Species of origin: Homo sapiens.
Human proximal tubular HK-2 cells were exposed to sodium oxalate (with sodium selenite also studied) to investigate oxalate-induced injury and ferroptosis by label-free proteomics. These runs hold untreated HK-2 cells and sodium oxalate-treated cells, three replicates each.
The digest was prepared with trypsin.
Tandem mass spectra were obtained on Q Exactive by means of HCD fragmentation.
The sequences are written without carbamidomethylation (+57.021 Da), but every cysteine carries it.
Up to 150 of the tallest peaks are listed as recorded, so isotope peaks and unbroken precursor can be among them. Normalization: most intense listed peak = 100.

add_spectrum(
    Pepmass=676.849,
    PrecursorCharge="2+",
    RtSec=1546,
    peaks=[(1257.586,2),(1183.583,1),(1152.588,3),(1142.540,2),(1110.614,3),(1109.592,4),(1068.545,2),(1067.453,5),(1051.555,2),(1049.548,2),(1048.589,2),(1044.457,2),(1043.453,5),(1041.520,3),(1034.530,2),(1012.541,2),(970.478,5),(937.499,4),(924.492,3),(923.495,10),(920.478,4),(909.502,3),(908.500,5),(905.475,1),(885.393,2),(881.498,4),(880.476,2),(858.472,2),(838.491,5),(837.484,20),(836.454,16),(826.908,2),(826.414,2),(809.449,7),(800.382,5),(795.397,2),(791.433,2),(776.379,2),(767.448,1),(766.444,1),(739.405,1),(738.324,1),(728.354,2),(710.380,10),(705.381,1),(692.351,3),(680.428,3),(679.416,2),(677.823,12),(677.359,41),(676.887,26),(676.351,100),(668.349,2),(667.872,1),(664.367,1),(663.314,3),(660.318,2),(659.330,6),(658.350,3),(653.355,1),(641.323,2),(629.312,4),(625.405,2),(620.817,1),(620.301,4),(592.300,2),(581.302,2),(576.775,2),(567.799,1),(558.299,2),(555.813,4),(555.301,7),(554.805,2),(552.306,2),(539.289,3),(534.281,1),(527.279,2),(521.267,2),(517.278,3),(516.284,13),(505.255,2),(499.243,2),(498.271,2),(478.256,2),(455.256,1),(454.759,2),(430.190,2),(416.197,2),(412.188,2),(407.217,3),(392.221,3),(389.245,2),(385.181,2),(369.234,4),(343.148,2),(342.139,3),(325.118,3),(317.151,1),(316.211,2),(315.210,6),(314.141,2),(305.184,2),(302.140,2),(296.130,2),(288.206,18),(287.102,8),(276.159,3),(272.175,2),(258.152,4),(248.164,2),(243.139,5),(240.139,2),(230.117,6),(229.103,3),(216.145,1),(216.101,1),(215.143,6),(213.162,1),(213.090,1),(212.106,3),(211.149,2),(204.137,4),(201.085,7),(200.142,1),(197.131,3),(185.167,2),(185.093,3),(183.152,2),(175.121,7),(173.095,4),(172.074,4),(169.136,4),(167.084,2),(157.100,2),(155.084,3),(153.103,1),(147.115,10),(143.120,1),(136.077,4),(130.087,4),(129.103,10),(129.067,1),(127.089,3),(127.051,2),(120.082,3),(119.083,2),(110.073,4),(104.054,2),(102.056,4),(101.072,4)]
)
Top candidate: AETQSPSLFGSTK
Posterior probability: 99%
Alternative assignments: none close
Formula: C58H93N15O22
Theoretical neutral mass: 1351.6620 Da
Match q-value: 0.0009
Protein's organism: Homo sapiens
Cleavage: one end was not made by the enzyme
Order not shown by the fragments: S7-L8, G10-S11
Assigned peaks:
mz,ion
101.072,immonium Q
102.056,immonium E
120.082,immonium F
129.103,y1-H2O
130.087,y1-NH3
147.115,y1
173.095,a2
201.085,b2
248.164,y2
302.140,b3
392.221,y4
412.188,b4-H2O
430.190,b4
517.278,y10-H2O^2+
521.267,y5-H2O
539.289,y5
567.799,y11-H2O^2+
641.323,y12^2+
739.405,y7
836.454,y8
905.475,y9-H2O
923.495,y9
924.492,y9 iso1
1034.530,y10-NH3
1051.555,y10
1152.588,y11